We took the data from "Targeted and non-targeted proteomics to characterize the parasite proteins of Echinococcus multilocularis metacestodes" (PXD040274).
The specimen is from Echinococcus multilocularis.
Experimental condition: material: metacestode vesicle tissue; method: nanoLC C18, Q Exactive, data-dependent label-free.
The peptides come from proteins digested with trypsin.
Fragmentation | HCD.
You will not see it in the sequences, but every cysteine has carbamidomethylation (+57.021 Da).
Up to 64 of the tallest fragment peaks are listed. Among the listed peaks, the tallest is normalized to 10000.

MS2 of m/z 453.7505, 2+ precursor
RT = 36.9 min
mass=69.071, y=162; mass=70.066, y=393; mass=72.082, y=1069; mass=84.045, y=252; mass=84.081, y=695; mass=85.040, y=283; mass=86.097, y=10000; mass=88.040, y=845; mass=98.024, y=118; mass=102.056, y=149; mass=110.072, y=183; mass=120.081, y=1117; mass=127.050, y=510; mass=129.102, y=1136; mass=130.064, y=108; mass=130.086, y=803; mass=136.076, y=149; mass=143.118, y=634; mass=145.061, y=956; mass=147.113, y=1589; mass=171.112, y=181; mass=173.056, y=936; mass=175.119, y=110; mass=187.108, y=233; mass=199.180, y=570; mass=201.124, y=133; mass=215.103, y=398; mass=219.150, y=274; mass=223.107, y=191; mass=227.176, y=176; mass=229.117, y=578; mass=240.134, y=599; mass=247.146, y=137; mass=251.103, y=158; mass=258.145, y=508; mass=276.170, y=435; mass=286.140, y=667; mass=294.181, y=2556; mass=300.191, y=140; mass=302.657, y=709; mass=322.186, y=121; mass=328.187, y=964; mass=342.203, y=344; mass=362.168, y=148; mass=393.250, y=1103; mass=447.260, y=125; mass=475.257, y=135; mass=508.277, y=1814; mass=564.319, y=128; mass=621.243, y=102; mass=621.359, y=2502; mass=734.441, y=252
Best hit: DGLIDVFK
Reliability: 0.99
Molecular formula: C42H67N9O13
Mass error: +0.7 ppm
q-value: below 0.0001
Observed mass: 905.486 Da
Assignments: 86.097 [immonium L/I], 294.181 [y2], 621.359 [y5], 508.277 [y4], 147.113 [y1], 129.102 [y1-H2O], 120.081 [immonium F], 393.250 [y3], 72.082 [immonium V], 328.187 [IDV internal], 145.061 [a2], 173.056 [b2], 88.040 [a1], 130.086 [y1-NH3], 84.081 [immonium K-NH3], 286.140 [b3], 143.118 [GL-CO internal], 229.117 [ID internal], 199.180 [LI-CO internal], 258.145 [a3], 276.170 [y2-H2O], 215.103 [DV internal], 342.203 [LID internal], 219.150 [VF-CO internal], 734.441 [y6], 187.108 [DV-CO internal], 171.112 [GL internal], 227.176 [LI internal], 362.168 [DVF internal], 247.146 [VF internal], 475.257 [IDVF internal], 201.124 [ID-CO internal]